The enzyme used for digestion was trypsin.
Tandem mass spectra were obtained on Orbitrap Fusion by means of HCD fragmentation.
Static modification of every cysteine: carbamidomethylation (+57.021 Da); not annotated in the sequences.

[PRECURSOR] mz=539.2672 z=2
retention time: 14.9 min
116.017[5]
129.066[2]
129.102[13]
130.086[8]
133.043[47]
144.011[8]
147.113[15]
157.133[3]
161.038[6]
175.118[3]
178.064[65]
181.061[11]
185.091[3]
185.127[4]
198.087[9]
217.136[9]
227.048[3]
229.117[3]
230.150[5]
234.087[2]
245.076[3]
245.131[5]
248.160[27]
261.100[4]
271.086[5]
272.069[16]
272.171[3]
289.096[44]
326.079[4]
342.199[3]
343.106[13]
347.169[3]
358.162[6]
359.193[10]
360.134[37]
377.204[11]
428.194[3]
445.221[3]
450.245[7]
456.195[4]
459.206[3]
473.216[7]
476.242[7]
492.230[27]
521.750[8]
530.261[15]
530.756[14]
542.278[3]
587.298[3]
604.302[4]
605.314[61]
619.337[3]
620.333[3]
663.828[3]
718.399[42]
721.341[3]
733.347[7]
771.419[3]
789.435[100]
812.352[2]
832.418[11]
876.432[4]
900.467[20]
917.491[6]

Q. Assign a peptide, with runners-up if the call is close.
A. CQAILDETK - 0.99

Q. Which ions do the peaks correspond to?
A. y1-H2O 129.10, y1-NH3 130.09, a1 133.04, y1 147.11, int. AI-CO 157.13, int. AI 185.13, int. LD 229.12, y2-H2O 230.15, int. DE 245.08, y2 248.16, a2 261.10, b2-H2O 271.09, b2-NH3 272.07, b2 289.10, b3-NH3 343.11, int. LDE 358.16, y3-H2O 359.19, b3 360.13, y3 377.20, a4 445.22, y8-H2O++ 450.25, b4-NH3 456.20, int. LDET 459.21, b4 473.22, y4 492.23, p-H2O++ 530.26, p-NH3++ 530.76, y5-H2O 587.30, y5 605.31, y6 718.40, y7-H2O 771.42, y7 789.44, y8-NH3 900.47, y8 917.49

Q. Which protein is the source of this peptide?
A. Annexin A1 (Anxa1, P07150), residues 324 to 332.

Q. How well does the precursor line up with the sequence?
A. Taking 539.2659 as the calculated m/z, the error equals +2.4 ppm.

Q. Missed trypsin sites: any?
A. It has none.